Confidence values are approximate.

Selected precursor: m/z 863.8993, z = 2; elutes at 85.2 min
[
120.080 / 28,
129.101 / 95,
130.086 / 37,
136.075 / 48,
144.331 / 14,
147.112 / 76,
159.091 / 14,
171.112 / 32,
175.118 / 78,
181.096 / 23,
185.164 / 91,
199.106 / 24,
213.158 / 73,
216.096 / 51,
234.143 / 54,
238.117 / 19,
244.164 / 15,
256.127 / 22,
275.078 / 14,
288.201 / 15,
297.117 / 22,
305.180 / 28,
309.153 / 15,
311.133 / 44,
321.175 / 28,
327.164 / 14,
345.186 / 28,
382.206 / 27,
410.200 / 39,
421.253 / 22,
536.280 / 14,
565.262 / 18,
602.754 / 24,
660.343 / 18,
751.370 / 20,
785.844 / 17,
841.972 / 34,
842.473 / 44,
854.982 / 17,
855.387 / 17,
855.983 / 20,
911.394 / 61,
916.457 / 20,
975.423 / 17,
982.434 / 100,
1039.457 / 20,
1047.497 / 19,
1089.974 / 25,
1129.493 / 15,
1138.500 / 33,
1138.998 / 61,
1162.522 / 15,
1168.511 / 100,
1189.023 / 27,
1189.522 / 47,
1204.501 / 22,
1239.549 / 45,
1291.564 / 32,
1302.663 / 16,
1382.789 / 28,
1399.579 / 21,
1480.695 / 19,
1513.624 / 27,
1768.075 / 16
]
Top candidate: (pyro)-QNALLHQQMDEMASK
Confidence: almost certain, 99%
Modifications: cyclisation to pyroglutamate on the N-terminus
Chemical formula: C71H115N21O25S2
Protein match: Translocated promoter region, nuclear basket protein (TPR, A0A671VJL2)
Precursor neutral mass: 1725.784 Da
Residues whose order the peaks leave open: Q1-A3
Assigned peaks:
- y1-18, 129.101
- y1-17, 130.086
- y1, 147.112
- y2, 234.143
- b3, 297.117
- y3, 305.180
- a4, 382.206
- b4, 410.200
- y5, 565.262
- y10^2+, 602.754
- b6, 660.343
- precursor-17^2+, 855.387
- b8, 916.457
- b9, 1047.497
- b10, 1162.522
- y10, 1204.501
- b11, 1291.564
Another precursor seems to contribute: SQNC(cam)AWAC(cam)TNDVFR, charge 2, m/z 864.86; its peaks: y1 175.118, b2 216.096, y3 421.253, y4 536.280, y6 751.370, y7 911.394, y8 982.434, y9 1168.511, y10 1239.549, y11 1399.579, y12 1513.624

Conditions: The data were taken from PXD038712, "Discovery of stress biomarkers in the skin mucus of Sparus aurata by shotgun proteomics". The sample was prepared from Sparus aurata. Conditions of this sample: material: skin mucus; treatment: hypoxia. Digestion of the proteins employed trypsin. What were the spectra measured on? Q Exactive.